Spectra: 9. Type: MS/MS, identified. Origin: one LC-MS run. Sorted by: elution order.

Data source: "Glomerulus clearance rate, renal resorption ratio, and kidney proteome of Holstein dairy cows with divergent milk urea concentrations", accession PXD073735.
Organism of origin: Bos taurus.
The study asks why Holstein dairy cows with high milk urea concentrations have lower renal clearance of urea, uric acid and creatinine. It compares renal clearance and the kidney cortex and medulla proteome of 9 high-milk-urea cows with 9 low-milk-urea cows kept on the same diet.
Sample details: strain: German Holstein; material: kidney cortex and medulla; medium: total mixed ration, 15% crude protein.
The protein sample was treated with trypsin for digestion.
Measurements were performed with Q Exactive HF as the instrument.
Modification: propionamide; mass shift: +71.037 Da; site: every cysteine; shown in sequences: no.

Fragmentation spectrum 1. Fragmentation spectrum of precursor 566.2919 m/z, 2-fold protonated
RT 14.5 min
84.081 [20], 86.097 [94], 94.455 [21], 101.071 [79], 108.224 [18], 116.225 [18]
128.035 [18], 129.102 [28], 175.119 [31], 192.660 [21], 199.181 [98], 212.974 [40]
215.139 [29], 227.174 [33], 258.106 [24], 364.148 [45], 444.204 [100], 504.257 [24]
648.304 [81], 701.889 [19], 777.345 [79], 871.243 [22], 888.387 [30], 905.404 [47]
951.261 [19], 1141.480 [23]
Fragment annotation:
m/z 175.119: y1 +R
m/z 648.304: y6
m/z 777.345: y7 +E
m/z 905.404: y8 +Q
m/z 227.174: b2 +LL
m/z 444.204: y8-18(2+)
m/z 199.181: a2
m/z 258.106: internal QE
m/z 86.097: imm. L/I
m/z 101.071: imm. Q
Call: LLQEGSSNQR
P(correct): 99%
Bonds covered: 4 of 9
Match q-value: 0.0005
Protein match: Eukaryotic translation initiation factor 4 gamma 1 (EIF4G1, F1MX04)
Order taken from the database: G5-Q9

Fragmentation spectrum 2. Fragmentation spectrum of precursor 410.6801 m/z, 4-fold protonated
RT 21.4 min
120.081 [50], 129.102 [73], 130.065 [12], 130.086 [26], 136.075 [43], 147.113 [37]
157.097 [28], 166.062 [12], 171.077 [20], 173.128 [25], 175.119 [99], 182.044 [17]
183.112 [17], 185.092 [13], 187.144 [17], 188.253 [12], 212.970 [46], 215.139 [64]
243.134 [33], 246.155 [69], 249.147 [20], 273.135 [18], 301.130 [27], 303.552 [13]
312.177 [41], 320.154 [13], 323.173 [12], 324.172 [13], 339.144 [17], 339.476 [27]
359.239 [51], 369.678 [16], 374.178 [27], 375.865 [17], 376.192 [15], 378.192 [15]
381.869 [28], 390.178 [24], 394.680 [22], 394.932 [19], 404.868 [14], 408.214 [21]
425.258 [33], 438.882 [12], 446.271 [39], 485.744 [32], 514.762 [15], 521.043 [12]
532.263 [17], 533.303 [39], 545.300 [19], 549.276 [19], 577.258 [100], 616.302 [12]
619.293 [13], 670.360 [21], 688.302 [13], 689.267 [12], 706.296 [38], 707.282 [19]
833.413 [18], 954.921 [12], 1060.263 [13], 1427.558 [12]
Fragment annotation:
m/z 175.119: y1 +R
m/z 246.155: y2 +A
m/z 359.239: y3 +L
m/z 446.271: y4 +S
m/z 533.303: y5 +S
m/z 670.360: y6 +H
m/z 485.744: y8(2+) +HY
m/z 408.214: y7-18(2+)
m/z 394.680: precursor-64(4+)
m/z 136.075: imm. Y
m/z 394.932: precursor-64(4+) 13C
Call: M[+15.9949]DM[+15.9949]PYHYHSSLAR
P(correct): 99%
Bonds covered: 7 of 12
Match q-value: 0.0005
Protein match: Alpha-N-acetylgalactosaminidase (NAGA, Q58DH9)
Order taken from the database: M1-Y5, H6-Y7

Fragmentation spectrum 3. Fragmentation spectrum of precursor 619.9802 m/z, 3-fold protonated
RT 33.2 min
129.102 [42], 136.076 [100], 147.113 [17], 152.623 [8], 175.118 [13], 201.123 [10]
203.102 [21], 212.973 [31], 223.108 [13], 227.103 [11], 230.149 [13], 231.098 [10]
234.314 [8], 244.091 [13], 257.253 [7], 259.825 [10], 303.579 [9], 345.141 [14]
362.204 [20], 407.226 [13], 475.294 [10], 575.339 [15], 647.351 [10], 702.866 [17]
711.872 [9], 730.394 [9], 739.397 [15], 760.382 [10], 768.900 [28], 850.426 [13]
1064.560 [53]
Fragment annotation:
m/z 147.113: y1 +K
m/z 362.204: y3 +SQ
m/z 475.294: y4 +I
m/z 739.397: y6 +TY
m/z 1064.560: y9 +PEV
m/z 647.351: y11(2+) +TK
m/z 711.872: y12(2+) +E
m/z 768.900: y13(2+) +N
m/z 850.426: y14(2+) +Y
m/z 129.102: y1-18
m/z 702.866: y12-18(2+)
m/z 760.382: y13-17(2+)
m/z 201.123: internal VT
m/z 203.102: internal ET-28
m/z 227.103: internal PE
m/z 230.149: internal TK
m/z 231.098: internal ET
m/z 244.091: internal NE
m/z 345.141: internal NET
m/z 136.076: imm. Y
Call: ASYNETKPEVTYISQK
P(correct): 99%
Bonds covered: 9 of 15
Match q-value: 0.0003
Protein match: Testis expressed 2 (TEX2, F1MJA6)
Order taken from the database: A1-S2, T6-K7, P8-V10, T11-Y12, S14-Q15

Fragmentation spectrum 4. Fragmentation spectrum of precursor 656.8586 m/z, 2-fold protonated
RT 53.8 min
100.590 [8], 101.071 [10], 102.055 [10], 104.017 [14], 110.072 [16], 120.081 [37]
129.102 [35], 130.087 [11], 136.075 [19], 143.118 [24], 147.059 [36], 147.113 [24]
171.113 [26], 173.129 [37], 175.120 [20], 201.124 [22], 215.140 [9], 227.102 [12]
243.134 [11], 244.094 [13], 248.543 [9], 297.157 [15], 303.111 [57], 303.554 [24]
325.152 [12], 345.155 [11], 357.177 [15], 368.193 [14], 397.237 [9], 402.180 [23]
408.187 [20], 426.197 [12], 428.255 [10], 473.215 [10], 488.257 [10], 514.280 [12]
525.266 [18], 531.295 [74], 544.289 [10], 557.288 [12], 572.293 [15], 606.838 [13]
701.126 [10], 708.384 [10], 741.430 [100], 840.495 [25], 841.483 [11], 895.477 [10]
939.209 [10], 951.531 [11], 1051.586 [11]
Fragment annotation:
m/z 147.113: y1 +K
m/z 531.295: y5
m/z 741.430: y7 +PL
m/z 840.495: y8 +V
m/z 171.113: b2 +AV
m/z 345.155: b3 +C
m/z 473.215: b4 +Q
m/z 572.293: b5 +V
m/z 129.102: y1-18
m/z 130.087: y1-17
m/z 951.531: y9-17
m/z 143.118: a2
m/z 544.289: a5
m/z 402.180: internal VCQ
m/z 101.071: imm. Q
Call: AVCQVPLPGVMK
P(correct): 99%
Bonds covered: 6 of 11
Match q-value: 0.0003
Order taken from the database: A1-V2, P6-L7, P8-M11

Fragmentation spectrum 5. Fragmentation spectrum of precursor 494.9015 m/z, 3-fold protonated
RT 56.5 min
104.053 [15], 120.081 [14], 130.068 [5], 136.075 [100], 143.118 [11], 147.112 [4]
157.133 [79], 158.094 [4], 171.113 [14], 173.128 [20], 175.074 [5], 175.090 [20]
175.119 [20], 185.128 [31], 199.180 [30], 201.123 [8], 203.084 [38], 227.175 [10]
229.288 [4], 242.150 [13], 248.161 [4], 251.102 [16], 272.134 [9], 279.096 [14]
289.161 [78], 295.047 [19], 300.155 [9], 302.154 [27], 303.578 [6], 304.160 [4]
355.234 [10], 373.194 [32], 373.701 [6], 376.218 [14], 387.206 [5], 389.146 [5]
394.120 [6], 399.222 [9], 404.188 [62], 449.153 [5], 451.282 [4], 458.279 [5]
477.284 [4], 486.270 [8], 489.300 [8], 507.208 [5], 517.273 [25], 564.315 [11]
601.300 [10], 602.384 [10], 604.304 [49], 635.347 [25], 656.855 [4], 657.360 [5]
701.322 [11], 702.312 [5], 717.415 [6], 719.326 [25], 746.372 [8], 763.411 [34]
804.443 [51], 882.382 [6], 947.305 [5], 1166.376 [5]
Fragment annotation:
m/z 175.119: y1 +R
m/z 289.161: y2 +N
m/z 404.188: y3 +D
m/z 517.273: y4 +I
m/z 604.304: y5 +S
m/z 719.326: y6 +D
m/z 203.084: b2 +MA
m/z 302.154: b3 +V
m/z 486.270: b5 +AL
m/z 601.300: b6 +D
m/z 158.094: y1-17
m/z 272.134: y2-17
m/z 701.322: y6-18
m/z 175.090: a2
m/z 458.279: a5
m/z 143.118: internal AV-28
m/z 171.113: internal AV
m/z 173.128: internal SI-28
m/z 201.123: internal SI
m/z 242.150: internal AVA
m/z 251.102: internal DY-28
m/z 279.096: internal DY
m/z 300.155: internal ALD
m/z 355.234: internal AVAL
m/z 399.222: internal VALD
m/z 507.208: internal LDYD
m/z 104.053: imm. M
m/z 136.075: imm. Y
Call: MAVALDYDSIDNR
P(correct): 99%
Bonds covered: 10 of 12
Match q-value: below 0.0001
Protein match: Low-density lipoprotein receptor-related protein 2 (LRP2, F1N6H1)
Order taken from the database: M1-A2, A4-L5
Further peaks fit a co-eluting peptide: ALSDLIGATK, charge 2, m/z 494.79; its peaks: y1 147.112, b2 185.128, y2 248.161, y4 376.218, y5 489.300, y6 602.384, y7 717.415, y8 804.443

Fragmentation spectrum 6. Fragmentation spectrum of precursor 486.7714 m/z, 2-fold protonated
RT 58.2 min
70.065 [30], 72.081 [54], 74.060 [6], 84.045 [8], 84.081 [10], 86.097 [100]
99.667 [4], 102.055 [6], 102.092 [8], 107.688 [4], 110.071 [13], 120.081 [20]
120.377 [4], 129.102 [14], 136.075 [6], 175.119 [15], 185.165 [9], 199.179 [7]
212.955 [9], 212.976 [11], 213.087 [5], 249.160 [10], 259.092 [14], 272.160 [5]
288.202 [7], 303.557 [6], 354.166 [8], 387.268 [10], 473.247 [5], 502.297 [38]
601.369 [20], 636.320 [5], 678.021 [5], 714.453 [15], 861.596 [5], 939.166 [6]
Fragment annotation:
m/z 175.119: y1 +R
m/z 288.202: y2 +L
m/z 387.268: y3 +V
m/z 502.297: y4 +D
m/z 601.369: y5 +V
m/z 714.453: y6 +L
m/z 259.092: b2 +EE
m/z 354.166: b3-18
m/z 102.055: a1
m/z 72.081: imm. V
m/z 84.045: imm. E-18
m/z 86.097: imm. L/I
Call: EELVDVLR
P(correct): 99%
Bonds covered: 6 of 7
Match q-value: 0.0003
Protein match: Mitochondrial mRNA pseudouridine synthase RPUSD3 (RPUSD3, Q2TBK7)
Order taken from the database: none

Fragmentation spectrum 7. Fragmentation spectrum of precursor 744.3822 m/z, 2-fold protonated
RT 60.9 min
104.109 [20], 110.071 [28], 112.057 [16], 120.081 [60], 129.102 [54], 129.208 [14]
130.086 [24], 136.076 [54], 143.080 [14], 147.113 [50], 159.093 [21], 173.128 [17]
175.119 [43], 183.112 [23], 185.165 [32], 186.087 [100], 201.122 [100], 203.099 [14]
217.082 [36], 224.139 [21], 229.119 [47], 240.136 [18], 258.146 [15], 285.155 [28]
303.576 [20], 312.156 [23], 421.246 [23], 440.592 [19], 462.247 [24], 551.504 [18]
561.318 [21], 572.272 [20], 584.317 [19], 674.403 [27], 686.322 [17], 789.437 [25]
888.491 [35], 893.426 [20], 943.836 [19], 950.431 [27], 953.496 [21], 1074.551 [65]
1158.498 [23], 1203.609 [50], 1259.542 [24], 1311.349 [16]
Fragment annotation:
m/z 175.119: y1 +R
m/z 462.247: y4 +GMV
m/z 561.318: y5 +V
m/z 674.403: y6 +L
m/z 789.437: y7 +D
m/z 888.491: y8 +V
m/z 1074.551: y10 +GE
m/z 1203.609: y11 +E
m/z 186.087: b2 +GQ
m/z 285.155: b3 +V
Call: GQVEGEVDLVGMVR
P(correct): 99%
Bonds covered: 9 of 13
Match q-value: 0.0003
Protein match: SURF1-like protein (SURF1, A0AAA9TQL6)
Order taken from the database: G1-Q2, G5-E6, G11-V13

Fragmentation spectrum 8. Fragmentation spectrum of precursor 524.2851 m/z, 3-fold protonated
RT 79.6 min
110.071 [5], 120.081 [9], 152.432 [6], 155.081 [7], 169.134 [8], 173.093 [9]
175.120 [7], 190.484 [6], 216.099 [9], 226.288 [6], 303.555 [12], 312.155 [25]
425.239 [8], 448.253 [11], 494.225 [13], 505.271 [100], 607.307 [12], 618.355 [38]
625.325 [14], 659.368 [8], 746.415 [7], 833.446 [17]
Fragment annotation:
m/z 175.120: y1 +R
m/z 448.253: y4 +SSV
m/z 505.271: y5 +G
m/z 618.355: y6 +I
m/z 746.415: y7 +Q
m/z 833.446: y8 +S
m/z 425.239: y12(3+)
m/z 625.325: b6
m/z 494.225: b5-18
m/z 607.307: b6-18
m/z 173.093: a2
m/z 216.099: internal SQ
m/z 312.155: internal PVD
Call: EAPVDLLSQIGSSVR
P(correct): 99%
Bonds covered: 8 of 14
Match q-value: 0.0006
Protein match: Transmembrane protein 109 (TMEM109, Q29RH9)
Order taken from the database: E1-P3, V4-L6, S12-V14

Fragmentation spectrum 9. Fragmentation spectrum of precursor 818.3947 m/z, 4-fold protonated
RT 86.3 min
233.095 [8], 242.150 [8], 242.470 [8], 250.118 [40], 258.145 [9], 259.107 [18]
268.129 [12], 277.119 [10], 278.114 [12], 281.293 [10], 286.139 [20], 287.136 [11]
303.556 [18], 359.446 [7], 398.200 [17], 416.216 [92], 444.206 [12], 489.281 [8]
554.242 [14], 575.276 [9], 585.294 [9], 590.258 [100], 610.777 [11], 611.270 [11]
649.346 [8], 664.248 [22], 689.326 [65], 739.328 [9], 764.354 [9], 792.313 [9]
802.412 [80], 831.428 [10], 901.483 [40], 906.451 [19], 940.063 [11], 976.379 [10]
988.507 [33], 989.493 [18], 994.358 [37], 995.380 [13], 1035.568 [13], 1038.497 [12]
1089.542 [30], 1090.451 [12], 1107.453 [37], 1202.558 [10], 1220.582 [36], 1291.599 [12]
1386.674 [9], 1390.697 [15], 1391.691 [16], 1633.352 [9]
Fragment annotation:
m/z 416.216: y4
m/z 590.258: y5 +C
m/z 689.326: y6 +V
m/z 802.412: y7 +L
m/z 901.483: y8 +V
m/z 988.507: y9 +S
m/z 1089.542: y10 +T
m/z 1220.582: y11 +M
m/z 1390.697: y13 +GL
m/z 278.114: b2 +NY
m/z 664.248: b6
m/z 792.313: b7 +Q
m/z 994.358: b9 +SD
m/z 1107.453: b10 +I
m/z 1291.599: b12 +LA
m/z 398.200: y4-18
m/z 976.379: b9-18
m/z 1090.451: b10-17
m/z 250.118: a2
m/z 233.095: internal MT
m/z 258.145: internal GSL
m/z 444.206: internal QSDI
m/z 1391.691: y13 13C
Call: NYDGDVQSDILAQGFGSLGLMTSVLVCPDGK
P(correct): 99%
Bonds covered: 15 of 30
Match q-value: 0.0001
Protein match: Isocitrate dehydrogenase [NADP], mitochondrial (IDH2, Q04467)
Order taken from the database: N1-Y2, D3-V6, S8-D9, L11-A12, Q13-L18, G19-L20, P28-K31